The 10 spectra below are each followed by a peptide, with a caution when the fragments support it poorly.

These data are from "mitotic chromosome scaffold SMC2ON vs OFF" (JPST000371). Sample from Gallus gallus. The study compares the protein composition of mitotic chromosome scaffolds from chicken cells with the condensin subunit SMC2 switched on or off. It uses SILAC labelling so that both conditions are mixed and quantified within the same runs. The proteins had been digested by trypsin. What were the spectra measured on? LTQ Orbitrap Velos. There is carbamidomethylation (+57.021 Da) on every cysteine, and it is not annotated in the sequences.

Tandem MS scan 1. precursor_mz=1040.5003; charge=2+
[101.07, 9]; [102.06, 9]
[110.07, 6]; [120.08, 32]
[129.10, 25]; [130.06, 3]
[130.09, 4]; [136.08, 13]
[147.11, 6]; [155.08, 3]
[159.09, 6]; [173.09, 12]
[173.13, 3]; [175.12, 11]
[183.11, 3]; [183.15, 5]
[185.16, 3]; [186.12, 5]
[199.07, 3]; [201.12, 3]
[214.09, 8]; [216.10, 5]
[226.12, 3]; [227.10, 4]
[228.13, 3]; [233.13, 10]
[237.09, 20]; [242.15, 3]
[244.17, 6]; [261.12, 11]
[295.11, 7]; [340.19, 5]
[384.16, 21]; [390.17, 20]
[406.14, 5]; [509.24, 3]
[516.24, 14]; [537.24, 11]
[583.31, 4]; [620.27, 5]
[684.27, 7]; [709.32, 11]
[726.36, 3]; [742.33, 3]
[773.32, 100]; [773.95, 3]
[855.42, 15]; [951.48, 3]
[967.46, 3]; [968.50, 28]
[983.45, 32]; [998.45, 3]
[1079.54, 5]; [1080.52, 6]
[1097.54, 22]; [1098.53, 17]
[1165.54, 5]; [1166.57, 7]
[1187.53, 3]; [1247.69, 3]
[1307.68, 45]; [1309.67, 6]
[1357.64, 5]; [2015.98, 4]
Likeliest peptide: TNGKDPELLEPIPYEFM(ox)A
Posterior probability: 0.99
Other contenders: none close
Theoretical neutral mass: 2078.9871 Da
From protein: Large ribosomal subunit protein eL21 (RPL21, R4GIQ2)
Residues: 143-160
Neutral mass: 2078.986 Da
Stretches of unproven order: T1-N2, G3-D5, P6-E7, P11-I12, P13-E15, M17-A18
Peak labels:
[101.07, 9] <none>; [102.06, 9] <imm E>
[110.07, 6] <none>; [120.08, 32] <imm F>
[129.10, 25] <none>; [130.06, 3] <none>
[130.09, 4] <none>; [136.08, 13] <imm Y>
[147.11, 6] <none>; [155.08, 3] <none>
[159.09, 6] <none>; [173.09, 12] <y2-64>
[173.13, 3] <none>; [175.12, 11] <none>
[183.11, 3] <none>; [183.15, 5] <none>
[185.16, 3] <none>; [186.12, 5] <internal GK>
[199.07, 3] <b2-17>; [201.12, 3] <none>
[214.09, 8] <none>; [216.10, 5] <b2>
[226.12, 3] <none>; [227.10, 4] <internal PE>
[228.13, 3] <none>; [233.13, 10] <internal PY-28>
[237.09, 20] <y2>; [242.15, 3] <none>
[244.17, 6] <none>; [261.12, 11] <internal PY>
[295.11, 7] <internal FM(ox)>; [340.19, 5] <internal PEL>
[384.16, 21] <y3>; [390.17, 20] <internal PYE>
[406.14, 5] <none>; [509.24, 3] <none>
[516.24, 14] <b5>; [537.24, 11] <internal PYEF>
[583.31, 4] <none>; [620.27, 5] <none>
[684.27, 7] <internal PYEFM(ox)>; [709.32, 11] <y6-64>
[726.36, 3] <none>; [742.33, 3] <b7>
[773.32, 100] <y6>; [773.95, 3] <none>
[855.42, 15] <b8>; [951.48, 3] <b9-17>
[967.46, 3] <none>; [968.50, 28] <b9>
[983.45, 32] <y8>; [998.45, 3] <none>
[1079.54, 5] <b10-18>; [1080.52, 6] <b10-17>
[1097.54, 22] <b10>; [1098.53, 17] <none>
[1165.54, 5] <none>; [1166.57, 7] <none>
[1187.53, 3] <none>; [1247.69, 3] <none>
[1307.68, 45] <b12>; [1309.67, 6] <none>
[1357.64, 5] <none>; [2015.98, 4] <none>

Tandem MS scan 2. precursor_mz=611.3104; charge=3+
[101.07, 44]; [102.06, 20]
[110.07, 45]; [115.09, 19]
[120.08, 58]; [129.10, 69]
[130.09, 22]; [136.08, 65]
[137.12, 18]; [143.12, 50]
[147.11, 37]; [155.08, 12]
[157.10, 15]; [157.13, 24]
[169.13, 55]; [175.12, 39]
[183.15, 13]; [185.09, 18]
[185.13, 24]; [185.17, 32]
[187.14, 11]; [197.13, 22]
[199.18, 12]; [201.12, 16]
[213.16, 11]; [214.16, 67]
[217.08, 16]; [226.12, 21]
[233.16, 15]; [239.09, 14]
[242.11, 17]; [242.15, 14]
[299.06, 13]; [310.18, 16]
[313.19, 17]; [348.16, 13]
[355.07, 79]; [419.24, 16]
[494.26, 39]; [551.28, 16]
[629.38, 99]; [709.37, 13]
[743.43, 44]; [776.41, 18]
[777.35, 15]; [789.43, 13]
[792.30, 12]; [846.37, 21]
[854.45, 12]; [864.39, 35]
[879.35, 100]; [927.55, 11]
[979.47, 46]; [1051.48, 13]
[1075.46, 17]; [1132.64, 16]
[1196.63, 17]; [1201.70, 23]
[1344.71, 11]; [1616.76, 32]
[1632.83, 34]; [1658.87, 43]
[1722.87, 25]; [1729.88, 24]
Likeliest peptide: LPGHEDQSPQNPLIMR
Posterior probability: 0.90
Other contenders: none close
Theoretical neutral mass: 1830.9047 Da
From protein: Transcription factor 20 (TCF20, A0A8V0Y6B2)
Residues: 1249-1264
Neutral mass: 1830.909 Da
Stretches of unproven order: L1-Q7, P9-Q10, P12-L13, I14-M15
Peak labels:
[101.07, 44] <imm Q>; [102.06, 20] <imm E>
[110.07, 45] <imm H>; [115.09, 19] <none>
[120.08, 58] <none>; [129.10, 69] <none>
[130.09, 22] <none>; [136.08, 65] <none>
[137.12, 18] <none>; [143.12, 50] <none>
[147.11, 37] <none>; [155.08, 12] <none>
[157.10, 15] <none>; [157.13, 24] <none>
[169.13, 55] <none>; [175.12, 39] <y1>
[183.15, 13] <a2>; [185.09, 18] <none>
[185.13, 24] <none>; [185.17, 32] <none>
[187.14, 11] <none>; [197.13, 22] <none>
[199.18, 12] <none>; [201.12, 16] <none>
[213.16, 11] <none>; [214.16, 67] <none>
[217.08, 16] <none>; [226.12, 21] <none>
[233.16, 15] <none>; [239.09, 14] <none>
[242.11, 17] <none>; [242.15, 14] <none>
[299.06, 13] <none>; [310.18, 16] <none>
[313.19, 17] <none>; [348.16, 13] <none>
[355.07, 79] <none>; [419.24, 16] <y3>
[494.26, 39] <none>; [551.28, 16] <none>
[629.38, 99] <y5>; [709.37, 13] <none>
[743.43, 44] <y6>; [776.41, 18] <none>
[777.35, 15] <b7>; [789.43, 13] <none>
[792.30, 12] <none>; [846.37, 21] <b8-18>
[854.45, 12] <y7-17>; [864.39, 35] <b8>
[879.35, 100] <none>; [927.55, 11] <none>
[979.47, 46] <none>; [1051.48, 13] <none>
[1075.46, 17] <none>; [1132.64, 16] <none>
[1196.63, 17] <none>; [1201.70, 23] <none>
[1344.71, 11] <none>; [1616.76, 32] <none>
[1632.83, 34] <none>; [1658.87, 43] <none>
[1722.87, 25] <none>; [1729.88, 24] <none>

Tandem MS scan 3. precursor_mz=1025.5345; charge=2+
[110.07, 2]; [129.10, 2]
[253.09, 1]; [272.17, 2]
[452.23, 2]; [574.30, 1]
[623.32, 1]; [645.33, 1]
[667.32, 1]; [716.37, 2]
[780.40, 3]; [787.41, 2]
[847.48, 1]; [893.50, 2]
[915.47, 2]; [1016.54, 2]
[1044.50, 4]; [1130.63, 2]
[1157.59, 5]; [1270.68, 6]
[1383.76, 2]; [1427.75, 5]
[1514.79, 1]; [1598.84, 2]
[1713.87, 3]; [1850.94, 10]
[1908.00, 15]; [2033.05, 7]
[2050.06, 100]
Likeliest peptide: AKHDSQLLLEQAAASTNPR
Posterior probability: 0.99
Other contenders: none close
Theoretical neutral mass: 2049.0603 Da
Neutral mass: 2049.054 Da
Stretches of unproven order: A1-K2, S5-Q6, S15-N17, P18-R19
Peak labels:
[110.07, 2] <imm H>; [129.10, 2] <none>
[253.09, 1] <none>; [272.17, 2] <y2>
[452.23, 2] <b4>; [574.30, 1] <y5>
[623.32, 1] <none>; [645.33, 1] <y6>
[667.32, 1] <b6>; [716.37, 2] <y7>
[780.40, 3] <b7>; [787.41, 2] <y8>
[847.48, 1] <none>; [893.50, 2] <b8>
[915.47, 2] <y9>; [1016.54, 2] <prec-18^2>
[1044.50, 4] <y10>; [1130.63, 2] <none>
[1157.59, 5] <y11>; [1270.68, 6] <y12>
[1383.76, 2] <y13>; [1427.75, 5] <none>
[1514.79, 1] <none>; [1598.84, 2] <y15>
[1713.87, 3] <y16>; [1850.94, 10] <y17>
[1908.00, 15] <none>; [2033.05, 7] <none>
[2050.06, 100] <prec>

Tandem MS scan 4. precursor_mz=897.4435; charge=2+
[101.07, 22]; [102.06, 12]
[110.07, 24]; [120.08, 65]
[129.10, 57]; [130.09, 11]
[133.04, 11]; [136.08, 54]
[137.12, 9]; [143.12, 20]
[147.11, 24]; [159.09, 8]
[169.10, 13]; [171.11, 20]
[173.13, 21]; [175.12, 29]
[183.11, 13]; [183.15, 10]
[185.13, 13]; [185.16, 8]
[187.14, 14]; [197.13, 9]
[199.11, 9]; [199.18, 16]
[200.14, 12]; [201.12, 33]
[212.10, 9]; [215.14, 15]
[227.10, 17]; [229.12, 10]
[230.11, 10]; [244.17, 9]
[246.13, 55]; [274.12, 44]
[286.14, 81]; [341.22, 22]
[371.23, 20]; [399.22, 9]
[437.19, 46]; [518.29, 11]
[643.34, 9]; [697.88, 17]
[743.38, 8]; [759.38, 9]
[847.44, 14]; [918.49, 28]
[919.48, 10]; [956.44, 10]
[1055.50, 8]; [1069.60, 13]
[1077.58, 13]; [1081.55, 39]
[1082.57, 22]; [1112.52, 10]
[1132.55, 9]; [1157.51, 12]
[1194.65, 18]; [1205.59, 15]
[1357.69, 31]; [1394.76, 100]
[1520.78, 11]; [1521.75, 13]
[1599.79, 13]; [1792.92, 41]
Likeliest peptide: CLYYLYATLDSNAVK
Posterior probability: 0.99
Other contenders: none close
Theoretical neutral mass: 1792.8706 Da
From protein: Sister chromatid cohesion protein PDS5 homolog B (PDS5B, Q5F3U9)
Residues: 476-490
Neutral mass: 1792.872 Da
Stretches of unproven order: C1-L2, A7-D10, S11-V14
Peak labels:
[101.07, 22] <none>; [102.06, 12] <none>
[110.07, 24] <none>; [120.08, 65] <none>
[129.10, 57] <y1-18>; [130.09, 11] <y1-17>
[133.04, 11] <a1>; [136.08, 54] <imm Y>
[137.12, 9] <none>; [143.12, 20] <none>
[147.11, 24] <y1>; [159.09, 8] <none>
[169.10, 13] <none>; [171.11, 20] <none>
[173.13, 21] <none>; [175.12, 29] <none>
[183.11, 13] <none>; [183.15, 10] <none>
[185.13, 13] <none>; [185.16, 8] <none>
[187.14, 14] <none>; [197.13, 9] <none>
[199.11, 9] <none>; [199.18, 16] <none>
[200.14, 12] <none>; [201.12, 33] <none>
[212.10, 9] <none>; [215.14, 15] <none>
[227.10, 17] <none>; [229.12, 10] <none>
[230.11, 10] <none>; [244.17, 9] <none>
[246.13, 55] <a2>; [274.12, 44] <b2>
[286.14, 81] <none>; [341.22, 22] <none>
[371.23, 20] <none>; [399.22, 9] <none>
[437.19, 46] <b3>; [518.29, 11] <y5>
[643.34, 9] <none>; [697.88, 17] <none>
[743.38, 8] <none>; [759.38, 9] <none>
[847.44, 14] <none>; [918.49, 28] <y9>
[919.48, 10] <none>; [956.44, 10] <none>
[1055.50, 8] <none>; [1069.60, 13] <none>
[1077.58, 13] <none>; [1081.55, 39] <y10>
[1082.57, 22] <none>; [1112.52, 10] <none>
[1132.55, 9] <none>; [1157.51, 12] <none>
[1194.65, 18] <y11>; [1205.59, 15] <none>
[1357.69, 31] <y12>; [1394.76, 100] <none>
[1520.78, 11] <y13>; [1521.75, 13] <none>
[1599.79, 13] <none>; [1792.92, 41] <none>

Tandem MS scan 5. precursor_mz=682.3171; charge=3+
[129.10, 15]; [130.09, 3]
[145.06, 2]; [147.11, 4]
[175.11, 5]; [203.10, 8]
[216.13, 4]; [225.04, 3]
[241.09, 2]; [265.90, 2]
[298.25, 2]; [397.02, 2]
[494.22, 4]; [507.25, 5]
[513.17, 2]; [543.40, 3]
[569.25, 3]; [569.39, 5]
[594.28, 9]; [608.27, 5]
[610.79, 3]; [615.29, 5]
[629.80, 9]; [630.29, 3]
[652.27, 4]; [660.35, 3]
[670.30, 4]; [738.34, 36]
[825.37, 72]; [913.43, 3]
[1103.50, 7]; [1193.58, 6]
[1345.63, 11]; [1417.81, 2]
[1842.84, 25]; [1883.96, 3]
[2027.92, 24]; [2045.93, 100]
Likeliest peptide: TTSKDDKGGGSSVSGSSGSSTR
Posterior probability: 0.60
Other contenders: none close
Neutral mass: 2043.929 Da
Peak labels:
[129.10, 15] <none>; [130.09, 3] <none>
[145.06, 2] <internal GS>; [147.11, 4] <none>
[175.11, 5] <a2>; [203.10, 8] <b2>
[216.13, 4] <internal SK>; [225.04, 3] <none>
[241.09, 2] <none>; [265.90, 2] <none>
[298.25, 2] <none>; [397.02, 2] <none>
[494.22, 4] <none>; [507.25, 5] <y5>
[513.17, 2] <none>; [543.40, 3] <none>
[569.25, 3] <y13-18^2>; [569.39, 5] <none>
[594.28, 9] <y6>; [608.27, 5] <none>
[610.79, 3] <b13^2>; [615.29, 5] <none>
[629.80, 9] <none>; [630.29, 3] <none>
[652.27, 4] <none>; [660.35, 3] <none>
[670.30, 4] <none>; [738.34, 36] <y8>
[825.37, 72] <y9>; [913.43, 3] <none>
[1103.50, 7] <b12-18>; [1193.58, 6] <none>
[1345.63, 11] <none>; [1417.81, 2] <none>
[1842.84, 25] <y20>; [1883.96, 3] <none>
[2027.92, 24] <none>; [2045.93, 100] <none>

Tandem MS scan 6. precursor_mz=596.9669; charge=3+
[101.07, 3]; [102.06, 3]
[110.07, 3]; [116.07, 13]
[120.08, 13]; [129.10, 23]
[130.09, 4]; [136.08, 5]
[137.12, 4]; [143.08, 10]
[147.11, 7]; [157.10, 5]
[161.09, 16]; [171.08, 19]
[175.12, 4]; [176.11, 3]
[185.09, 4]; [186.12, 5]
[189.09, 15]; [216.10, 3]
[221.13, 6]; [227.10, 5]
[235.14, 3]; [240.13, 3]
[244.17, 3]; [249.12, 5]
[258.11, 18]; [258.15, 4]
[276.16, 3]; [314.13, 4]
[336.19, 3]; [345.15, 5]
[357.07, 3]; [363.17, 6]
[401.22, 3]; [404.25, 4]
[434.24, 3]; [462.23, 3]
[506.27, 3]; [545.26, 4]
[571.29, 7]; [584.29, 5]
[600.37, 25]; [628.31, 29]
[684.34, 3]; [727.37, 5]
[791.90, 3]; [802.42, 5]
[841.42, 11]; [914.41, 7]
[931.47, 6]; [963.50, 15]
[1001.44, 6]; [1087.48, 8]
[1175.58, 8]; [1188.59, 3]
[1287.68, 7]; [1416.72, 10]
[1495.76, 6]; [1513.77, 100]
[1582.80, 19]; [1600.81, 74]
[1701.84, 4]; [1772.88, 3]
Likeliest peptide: STSPEVEKTDDPVKEK
Posterior probability: 0.99
Other contenders: none close
Theoretical neutral mass: 1787.8789 Da
From protein: Zinc finger MYND-type containing 8 (ZMYND8, A0A8V1A2C7)
Residues: 674-689
Neutral mass: 1787.879 Da
Stretches of unproven order: S1-T2, V6-K8, T9-D11, P12-V13
Peak labels:
[101.07, 3] <none>; [102.06, 3] <imm E>
[110.07, 3] <none>; [116.07, 13] <none>
[120.08, 13] <none>; [129.10, 23] <y1-18>
[130.09, 4] <y1-17>; [136.08, 5] <none>
[137.12, 4] <none>; [143.08, 10] <none>
[147.11, 7] <y1>; [157.10, 5] <internal SP-28>
[161.09, 16] <a2>; [171.08, 19] <b2-18>
[175.12, 4] <none>; [176.11, 3] <none>
[185.09, 4] <internal SP>; [186.12, 5] <none>
[189.09, 15] <b2>; [216.10, 3] <none>
[221.13, 6] <none>; [227.10, 5] <internal PE>
[235.14, 3] <none>; [240.13, 3] <none>
[244.17, 3] <none>; [249.12, 5] <none>
[258.11, 18] <b3-18>; [258.15, 4] <y2-18>
[276.16, 3] <y2>; [314.13, 4] <internal SPE>
[336.19, 3] <none>; [345.15, 5] <none>
[357.07, 3] <none>; [363.17, 6] <none>
[401.22, 3] <none>; [404.25, 4] <y3>
[434.24, 3] <none>; [462.23, 3] <none>
[506.27, 3] <none>; [545.26, 4] <none>
[571.29, 7] <none>; [584.29, 5] <none>
[600.37, 25] <y5>; [628.31, 29] <none>
[684.34, 3] <none>; [727.37, 5] <none>
[791.90, 3] <y14-18^2>; [802.42, 5] <none>
[841.42, 11] <none>; [914.41, 7] <none>
[931.47, 6] <y8>; [963.50, 15] <none>
[1001.44, 6] <none>; [1087.48, 8] <none>
[1175.58, 8] <none>; [1188.59, 3] <none>
[1287.68, 7] <y11>; [1416.72, 10] <y12>
[1495.76, 6] <y13-18>; [1513.77, 100] <y13>
[1582.80, 19] <y14-18>; [1600.81, 74] <y14>
[1701.84, 4] <none>; [1772.88, 3] <none>

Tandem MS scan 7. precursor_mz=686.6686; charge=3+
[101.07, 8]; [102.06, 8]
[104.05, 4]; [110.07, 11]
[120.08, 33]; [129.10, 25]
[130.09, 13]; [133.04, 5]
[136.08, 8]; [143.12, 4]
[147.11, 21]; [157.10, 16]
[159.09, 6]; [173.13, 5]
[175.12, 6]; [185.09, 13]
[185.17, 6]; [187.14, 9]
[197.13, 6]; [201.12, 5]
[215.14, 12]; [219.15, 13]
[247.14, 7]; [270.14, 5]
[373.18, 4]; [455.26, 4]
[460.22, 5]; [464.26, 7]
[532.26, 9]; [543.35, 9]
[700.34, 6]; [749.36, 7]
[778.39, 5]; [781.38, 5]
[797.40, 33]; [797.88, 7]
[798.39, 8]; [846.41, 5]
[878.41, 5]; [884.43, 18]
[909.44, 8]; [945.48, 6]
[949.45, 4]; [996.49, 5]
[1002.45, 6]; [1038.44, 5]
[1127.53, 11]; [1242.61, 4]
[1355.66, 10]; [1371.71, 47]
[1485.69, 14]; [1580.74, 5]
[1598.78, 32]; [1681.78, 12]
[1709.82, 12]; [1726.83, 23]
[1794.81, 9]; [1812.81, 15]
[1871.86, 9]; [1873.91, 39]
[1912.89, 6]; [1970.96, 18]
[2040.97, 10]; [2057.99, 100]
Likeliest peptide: SPFQLENHRPCLDSMVK
Posterior probability: 0.99
Other contenders: none close
Theoretical neutral mass: 2056.9823 Da
From protein: Retinoic acid induced 1 (RAI1, A0A8V0Z8U7)
Residues: 629-645
Neutral mass: 2056.984 Da
Stretches of unproven order: E6-N7, H8-R9, P10-D13
Peak labels:
[101.07, 8] <imm Q>; [102.06, 8] <imm E>
[104.05, 4] <imm M>; [110.07, 11] <imm H>
[120.08, 33] <imm F>; [129.10, 25] <y1-18>
[130.09, 13] <y1-17>; [133.04, 5] <imm C(cam)>
[136.08, 8] <none>; [143.12, 4] <none>
[147.11, 21] <y1>; [157.10, 16] <a2>
[159.09, 6] <none>; [173.13, 5] <none>
[175.12, 6] <none>; [185.09, 13] <b2>
[185.17, 6] <none>; [187.14, 9] <none>
[197.13, 6] <none>; [201.12, 5] <none>
[215.14, 12] <none>; [219.15, 13] <none>
[247.14, 7] <none>; [270.14, 5] <none>
[373.18, 4] <internal PFQ>; [455.26, 4] <none>
[460.22, 5] <b4>; [464.26, 7] <y4>
[532.26, 9] <none>; [543.35, 9] <none>
[700.34, 6] <none>; [749.36, 7] <none>
[778.39, 5] <none>; [781.38, 5] <none>
[797.40, 33] <none>; [797.88, 7] <b13^2>
[798.39, 8] <none>; [846.41, 5] <none>
[878.41, 5] <none>; [884.43, 18] <none>
[909.44, 8] <none>; [945.48, 6] <none>
[949.45, 4] <y8>; [996.49, 5] <none>
[1002.45, 6] <none>; [1038.44, 5] <none>
[1127.53, 11] <none>; [1242.61, 4] <y10>
[1355.66, 10] <none>; [1371.71, 47] <none>
[1485.69, 14] <y12>; [1580.74, 5] <none>
[1598.78, 32] <y13>; [1681.78, 12] <b14>
[1709.82, 12] <y14-17>; [1726.83, 23] <y14>
[1794.81, 9] <b15-18>; [1812.81, 15] <b15>
[1871.86, 9] <none>; [1873.91, 39] <y15>
[1912.89, 6] <none>; [1970.96, 18] <y16>
[2040.97, 10] <none>; [2057.99, 100] <prec>

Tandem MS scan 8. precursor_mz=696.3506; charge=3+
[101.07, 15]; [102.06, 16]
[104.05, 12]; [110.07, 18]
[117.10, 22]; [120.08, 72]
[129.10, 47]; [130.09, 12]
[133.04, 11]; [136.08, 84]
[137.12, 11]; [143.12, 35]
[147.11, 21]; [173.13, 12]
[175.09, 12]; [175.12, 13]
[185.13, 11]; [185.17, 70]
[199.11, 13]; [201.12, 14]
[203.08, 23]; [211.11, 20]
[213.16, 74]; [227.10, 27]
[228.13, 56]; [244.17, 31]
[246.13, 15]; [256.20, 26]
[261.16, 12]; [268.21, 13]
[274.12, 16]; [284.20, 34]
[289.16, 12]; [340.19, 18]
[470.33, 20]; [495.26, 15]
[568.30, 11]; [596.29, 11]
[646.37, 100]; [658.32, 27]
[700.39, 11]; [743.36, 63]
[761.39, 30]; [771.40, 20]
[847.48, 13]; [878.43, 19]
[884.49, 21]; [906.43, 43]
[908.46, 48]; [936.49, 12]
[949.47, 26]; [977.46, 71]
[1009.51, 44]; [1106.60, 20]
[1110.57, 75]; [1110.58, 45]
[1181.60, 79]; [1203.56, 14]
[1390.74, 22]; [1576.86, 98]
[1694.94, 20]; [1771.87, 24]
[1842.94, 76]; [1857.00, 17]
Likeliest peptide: MAICLSESDLCSLHPLLK
Posterior probability: 0.60
Other contenders: none close
Neutral mass: 2086.030 Da
Peak labels:
[101.07, 15] <none>; [102.06, 16] <imm E>
[104.05, 12] <imm M>; [110.07, 18] <imm H>
[117.10, 22] <none>; [120.08, 72] <none>
[129.10, 47] <y1-18>; [130.09, 12] <y1-17>
[133.04, 11] <imm C(cam)>; [136.08, 84] <none>
[137.12, 11] <none>; [143.12, 35] <none>
[147.11, 21] <y1>; [173.13, 12] <none>
[175.09, 12] <a2>; [175.12, 13] <none>
[185.13, 11] <none>; [185.17, 70] <none>
[199.11, 13] <none>; [201.12, 14] <none>
[203.08, 23] <b2>; [211.11, 20] <none>
[213.16, 74] <none>; [227.10, 27] <none>
[228.13, 56] <none>; [244.17, 31] <none>
[246.13, 15] <none>; [256.20, 26] <none>
[261.16, 12] <none>; [268.21, 13] <none>
[274.12, 16] <none>; [284.20, 34] <none>
[289.16, 12] <none>; [340.19, 18] <none>
[470.33, 20] <y4>; [495.26, 15] <none>
[568.30, 11] <none>; [596.29, 11] <none>
[646.37, 100] <none>; [658.32, 27] <none>
[700.39, 11] <none>; [743.36, 63] <none>
[761.39, 30] <none>; [771.40, 20] <none>
[847.48, 13] <none>; [878.43, 19] <none>
[884.49, 21] <none>; [906.43, 43] <none>
[908.46, 48] <none>; [936.49, 12] <none>
[949.47, 26] <none>; [977.46, 71] <none>
[1009.51, 44] <none>; [1106.60, 20] <none>
[1110.57, 75] <none>; [1110.58, 45] <none>
[1181.60, 79] <none>; [1203.56, 14] <none>
[1390.74, 22] <none>; [1576.86, 98] <none>
[1694.94, 20] <none>; [1771.87, 24] <y15>
[1842.94, 76] <none>; [1857.00, 17] <none>

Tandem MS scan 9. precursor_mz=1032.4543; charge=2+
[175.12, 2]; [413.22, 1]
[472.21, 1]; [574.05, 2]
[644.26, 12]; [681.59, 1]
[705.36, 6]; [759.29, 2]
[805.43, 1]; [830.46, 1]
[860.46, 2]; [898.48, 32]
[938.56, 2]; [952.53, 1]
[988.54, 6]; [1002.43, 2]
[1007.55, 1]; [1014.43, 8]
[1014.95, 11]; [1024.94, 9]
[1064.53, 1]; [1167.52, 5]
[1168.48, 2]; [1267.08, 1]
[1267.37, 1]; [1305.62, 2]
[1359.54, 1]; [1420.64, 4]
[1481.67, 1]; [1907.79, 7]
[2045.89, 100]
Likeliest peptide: GREEGDDAEERDGGYVGPR
Posterior probability: 0.90
Other contenders: none close
Theoretical neutral mass: 2062.8940 Da
From protein: Bystin like (BYSL, A0A8V1A650)
Residues: 28-46
Neutral mass: 2062.894 Da
Stretches of unproven order: G1-E4, G5-D6, A8-D12, G13-P18
Peak labels:
[175.12, 2] <y1>; [413.22, 1] <none>
[472.21, 1] <b4>; [574.05, 2] <none>
[644.26, 12] <b6>; [681.59, 1] <none>
[705.36, 6] <y7>; [759.29, 2] <b7>
[805.43, 1] <none>; [830.46, 1] <none>
[860.46, 2] <none>; [898.48, 32] <none>
[938.56, 2] <none>; [952.53, 1] <none>
[988.54, 6] <none>; [1002.43, 2] <none>
[1007.55, 1] <none>; [1014.43, 8] <none>
[1014.95, 11] <none>; [1024.94, 9] <none>
[1064.53, 1] <none>; [1167.52, 5] <none>
[1168.48, 2] <none>; [1267.08, 1] <none>
[1267.37, 1] <none>; [1305.62, 2] <y12>
[1359.54, 1] <b12>; [1420.64, 4] <y13>
[1481.67, 1] <none>; [1907.79, 7] <none>
[2045.89, 100] <none>

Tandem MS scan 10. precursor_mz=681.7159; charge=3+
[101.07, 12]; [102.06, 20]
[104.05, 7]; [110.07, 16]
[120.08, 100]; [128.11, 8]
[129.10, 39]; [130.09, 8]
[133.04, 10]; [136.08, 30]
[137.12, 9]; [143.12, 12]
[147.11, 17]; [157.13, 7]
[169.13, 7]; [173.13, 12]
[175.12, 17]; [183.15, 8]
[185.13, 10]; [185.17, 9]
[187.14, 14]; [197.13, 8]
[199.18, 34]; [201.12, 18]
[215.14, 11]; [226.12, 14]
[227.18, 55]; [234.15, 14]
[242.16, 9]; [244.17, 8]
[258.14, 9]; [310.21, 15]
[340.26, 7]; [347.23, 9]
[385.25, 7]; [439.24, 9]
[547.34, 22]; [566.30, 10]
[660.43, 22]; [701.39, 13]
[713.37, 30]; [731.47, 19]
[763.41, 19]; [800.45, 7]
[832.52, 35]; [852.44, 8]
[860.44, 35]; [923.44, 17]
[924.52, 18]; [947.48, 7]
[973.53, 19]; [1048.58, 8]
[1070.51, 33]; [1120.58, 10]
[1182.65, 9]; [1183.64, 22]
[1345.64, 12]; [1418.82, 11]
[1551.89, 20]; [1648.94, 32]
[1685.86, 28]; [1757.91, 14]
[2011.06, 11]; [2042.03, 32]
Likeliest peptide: LLLPQTSAGNSETALSIISK
Posterior probability: 0.99
Other contenders: none close
Theoretical neutral mass: 2042.1259 Da
From protein: ATP-dependent RNA helicase (DDX24, A0A8V0Z289)
Residues: 781-800
Neutral mass: 2042.126 Da
Stretches of unproven order: P4-N10, S11-E12, S16-I17
Peak labels:
[101.07, 12] <imm Q>; [102.06, 20] <imm E>
[104.05, 7] <none>; [110.07, 16] <none>
[120.08, 100] <none>; [128.11, 8] <none>
[129.10, 39] <y1-18>; [130.09, 8] <y1-17>
[133.04, 10] <none>; [136.08, 30] <none>
[137.12, 9] <none>; [143.12, 12] <none>
[147.11, 17] <y1>; [157.13, 7] <none>
[169.13, 7] <none>; [173.13, 12] <none>
[175.12, 17] <none>; [183.15, 8] <none>
[185.13, 10] <none>; [185.17, 9] <none>
[187.14, 14] <none>; [197.13, 8] <none>
[199.18, 34] <a2>; [201.12, 18] <none>
[215.14, 11] <none>; [226.12, 14] <none>
[227.18, 55] <b2>; [234.15, 14] <y2>
[242.16, 9] <none>; [244.17, 8] <none>
[258.14, 9] <none>; [310.21, 15] <none>
[340.26, 7] <b3>; [347.23, 9] <y3>
[385.25, 7] <none>; [439.24, 9] <none>
[547.34, 22] <y5>; [566.30, 10] <none>
[660.43, 22] <y6>; [701.39, 13] <none>
[713.37, 30] <none>; [731.47, 19] <y7>
[763.41, 19] <none>; [800.45, 7] <none>
[832.52, 35] <y8>; [852.44, 8] <y17^2>
[860.44, 35] <none>; [923.44, 17] <none>
[924.52, 18] <none>; [947.48, 7] <none>
[973.53, 19] <none>; [1048.58, 8] <y10>
[1070.51, 33] <none>; [1120.58, 10] <none>
[1182.65, 9] <none>; [1183.64, 22] <none>
[1345.64, 12] <none>; [1418.82, 11] <none>
[1551.89, 20] <none>; [1648.94, 32] <none>
[1685.86, 28] <y17-18>; [1757.91, 14] <none>
[2011.06, 11] <none>; [2042.03, 32] <none>